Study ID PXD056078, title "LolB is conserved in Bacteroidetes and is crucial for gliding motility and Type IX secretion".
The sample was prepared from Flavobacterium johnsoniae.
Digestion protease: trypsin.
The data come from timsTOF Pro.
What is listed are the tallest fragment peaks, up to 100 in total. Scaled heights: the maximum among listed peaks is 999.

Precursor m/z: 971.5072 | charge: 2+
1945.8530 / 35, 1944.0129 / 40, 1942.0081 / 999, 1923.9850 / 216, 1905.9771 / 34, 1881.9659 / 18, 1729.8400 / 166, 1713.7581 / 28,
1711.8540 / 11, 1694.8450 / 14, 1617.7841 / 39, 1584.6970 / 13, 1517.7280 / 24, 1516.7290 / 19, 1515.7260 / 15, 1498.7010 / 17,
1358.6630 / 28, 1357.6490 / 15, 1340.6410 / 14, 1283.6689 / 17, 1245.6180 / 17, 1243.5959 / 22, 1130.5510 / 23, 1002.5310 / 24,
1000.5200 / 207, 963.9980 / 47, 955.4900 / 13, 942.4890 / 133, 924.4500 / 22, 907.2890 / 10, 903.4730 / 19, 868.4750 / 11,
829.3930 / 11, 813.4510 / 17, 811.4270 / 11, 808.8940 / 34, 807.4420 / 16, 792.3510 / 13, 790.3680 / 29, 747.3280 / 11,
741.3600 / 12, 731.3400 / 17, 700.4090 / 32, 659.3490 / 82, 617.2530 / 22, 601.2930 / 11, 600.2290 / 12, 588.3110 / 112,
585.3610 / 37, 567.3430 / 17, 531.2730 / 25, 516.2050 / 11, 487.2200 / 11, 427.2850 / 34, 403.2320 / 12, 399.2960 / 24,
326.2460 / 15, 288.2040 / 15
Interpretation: IVITGTNNEPLMAGQDLR - 0.50; or IVITGTNNEPLMAGQDIR - 0.50
Leucine and isoleucine cannot be told apart here.
Observed mass: 1941.000 Da
Marked peaks under the best match:
ion	m/z
y2	288.2040
b3	326.2460
a4	399.2960
y3	403.2320
b4	427.2850
b6-H2O	567.3430
b6	585.3610
y5	588.3110
y6	659.3490
y15++	808.8940
b8	813.4510
y8	903.4730
b9	942.4890
y9	1000.5200
y11	1243.5959
b12	1283.6689
y12-NH3	1340.6410
y12	1357.6490
y14-NH3	1498.7010
y14	1515.7260
y14 13C	1516.7290
y14 13C2	1517.7280
y16-H2O	1711.8540
y16	1729.8400
precursor	1942.0081